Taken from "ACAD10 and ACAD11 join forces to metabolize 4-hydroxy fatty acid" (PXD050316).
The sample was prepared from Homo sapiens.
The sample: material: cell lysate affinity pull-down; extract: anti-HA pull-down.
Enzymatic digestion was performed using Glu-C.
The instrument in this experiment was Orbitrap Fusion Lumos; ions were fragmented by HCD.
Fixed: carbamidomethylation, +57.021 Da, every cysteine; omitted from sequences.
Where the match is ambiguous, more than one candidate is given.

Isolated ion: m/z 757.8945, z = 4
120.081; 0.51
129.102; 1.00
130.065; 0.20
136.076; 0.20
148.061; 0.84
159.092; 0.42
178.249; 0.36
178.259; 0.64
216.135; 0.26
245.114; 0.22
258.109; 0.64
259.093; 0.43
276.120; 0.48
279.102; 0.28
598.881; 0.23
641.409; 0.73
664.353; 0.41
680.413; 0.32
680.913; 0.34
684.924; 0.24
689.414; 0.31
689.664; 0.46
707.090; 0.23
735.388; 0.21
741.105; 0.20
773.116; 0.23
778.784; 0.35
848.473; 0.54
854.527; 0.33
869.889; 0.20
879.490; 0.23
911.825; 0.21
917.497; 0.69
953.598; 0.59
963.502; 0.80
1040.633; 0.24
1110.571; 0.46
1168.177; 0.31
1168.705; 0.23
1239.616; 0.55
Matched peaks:
  148.061 y1
  279.102 y2
  854.527 b8
  598.881 b11++
  680.413 b12++
  707.090 b19+++
  778.784 b21+++
  917.497 b24+++
  136.076 immonium Y
  159.092 immonium W
  680.913 b12++ M+1
Putative peptide: AQSKRGILTLKYPIEHGIITNWDDME [90%]
PTMs: none; Precursor error: +0.0 ppm; Share of listed intensity explained: 26%; Bond coverage: 7 of 25; Measured neutral mass: 3027.549 Da